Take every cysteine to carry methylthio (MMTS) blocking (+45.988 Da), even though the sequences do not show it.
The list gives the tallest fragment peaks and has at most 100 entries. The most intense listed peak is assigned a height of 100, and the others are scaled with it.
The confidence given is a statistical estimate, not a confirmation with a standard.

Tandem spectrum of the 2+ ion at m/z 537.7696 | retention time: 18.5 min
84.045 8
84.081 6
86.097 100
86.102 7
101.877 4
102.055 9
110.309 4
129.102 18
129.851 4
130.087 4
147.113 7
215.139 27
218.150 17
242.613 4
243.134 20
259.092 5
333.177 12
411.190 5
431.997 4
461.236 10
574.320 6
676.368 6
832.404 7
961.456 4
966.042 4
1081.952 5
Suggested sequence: IEEELGAN[Deamidated]AK
Certainty: 99%
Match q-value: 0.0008 | Protein: Enolase (LOC103518187, A0A3Q0JGQ6)
Annotated peaks:
84.045	E-H2O immonium
84.081	K-NH3 immonium
86.097	L/I immonium
102.055	E immonium
129.102	y1-H2O
130.087	y1-NH3
147.113	y1
215.139	a2
218.150	y2
243.134	b2
259.092	internal EE
333.177	y3
461.236	y5
574.320	y6
832.404	y8
961.456	y9

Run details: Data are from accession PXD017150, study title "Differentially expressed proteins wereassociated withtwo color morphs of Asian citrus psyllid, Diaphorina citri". Sample source (organism): Diaphorina citri. The enzyme used for digestion was trypsin. Recorded on Q Exactive.